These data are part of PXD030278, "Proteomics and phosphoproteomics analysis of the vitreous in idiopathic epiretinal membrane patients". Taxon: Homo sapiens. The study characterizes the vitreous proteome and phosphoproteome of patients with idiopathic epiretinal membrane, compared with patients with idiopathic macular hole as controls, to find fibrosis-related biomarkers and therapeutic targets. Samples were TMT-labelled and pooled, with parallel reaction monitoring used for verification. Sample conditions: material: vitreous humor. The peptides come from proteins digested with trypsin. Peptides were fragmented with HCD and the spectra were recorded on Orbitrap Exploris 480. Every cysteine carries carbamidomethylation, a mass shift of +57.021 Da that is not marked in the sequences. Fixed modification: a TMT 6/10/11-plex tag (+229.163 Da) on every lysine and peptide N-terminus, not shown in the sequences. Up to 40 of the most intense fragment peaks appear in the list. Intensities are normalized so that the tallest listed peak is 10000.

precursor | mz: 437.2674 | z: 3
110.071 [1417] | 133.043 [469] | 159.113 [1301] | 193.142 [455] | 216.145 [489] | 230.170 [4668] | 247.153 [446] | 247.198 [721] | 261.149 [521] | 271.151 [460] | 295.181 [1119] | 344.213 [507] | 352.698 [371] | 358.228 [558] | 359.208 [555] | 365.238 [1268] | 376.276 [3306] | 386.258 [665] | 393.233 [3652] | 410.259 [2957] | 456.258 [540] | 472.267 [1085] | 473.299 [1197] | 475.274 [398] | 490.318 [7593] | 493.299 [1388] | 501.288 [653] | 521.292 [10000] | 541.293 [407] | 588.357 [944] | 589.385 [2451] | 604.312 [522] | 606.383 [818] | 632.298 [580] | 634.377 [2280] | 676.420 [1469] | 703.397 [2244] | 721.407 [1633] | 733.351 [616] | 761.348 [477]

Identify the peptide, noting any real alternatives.
YQISVNK
Confidence: 0.99

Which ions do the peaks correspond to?
  230.170 tag ion
  365.238 a1+
  376.276 y1+
  393.233 b1+
  490.318 y2+
  493.299 a2+
  521.292 b2+
  589.385 y3+
  606.383 a3+
  634.377 b3+
  676.420 y4+
  703.397 b4-H2O+
  721.407 b4+

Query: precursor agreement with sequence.
By calculation the m/z is 437.2675, which means an error of -0.3 ppm.

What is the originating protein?
Fibrinogen beta chain (FGB, P02675), residues 368 to 374.